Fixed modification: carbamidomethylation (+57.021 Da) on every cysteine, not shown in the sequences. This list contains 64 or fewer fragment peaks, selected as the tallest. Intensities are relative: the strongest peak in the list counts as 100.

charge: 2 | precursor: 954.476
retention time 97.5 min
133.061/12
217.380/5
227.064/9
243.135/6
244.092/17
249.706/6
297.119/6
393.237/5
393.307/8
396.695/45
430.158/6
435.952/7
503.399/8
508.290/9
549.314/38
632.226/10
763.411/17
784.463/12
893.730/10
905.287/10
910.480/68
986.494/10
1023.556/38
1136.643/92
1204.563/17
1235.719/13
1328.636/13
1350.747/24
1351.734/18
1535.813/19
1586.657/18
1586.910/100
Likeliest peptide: DQEGQDVLLFVDNIFR (99%)
Modifications: none; Intensity explained: 50%; Protein match: ATP synthase subunit beta (A0A3Q0KEM2); Observed mass: 1906.937 Da; Stretches of unproven order: D1-Q2, V11-D12, N13-R16
Ion assignments:
mz,ion
227.064,b2-NH3
244.092,b2
430.158,b4
549.314,y4
763.411,y6
910.480,y7
1023.556,y8
1136.643,y9
1235.719,y10
1350.747,y11
1535.813,y13

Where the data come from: The sample originates from Schistosoma mansoni. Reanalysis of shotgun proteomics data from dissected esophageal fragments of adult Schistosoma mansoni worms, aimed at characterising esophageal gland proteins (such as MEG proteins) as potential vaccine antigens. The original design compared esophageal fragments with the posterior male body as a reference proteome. Sample details: material: esophageal fragment of adult worm; time: adult, 45 days after mouse infection. The peptides result from digestion with trypsin. Data were collected on Q Exactive HF.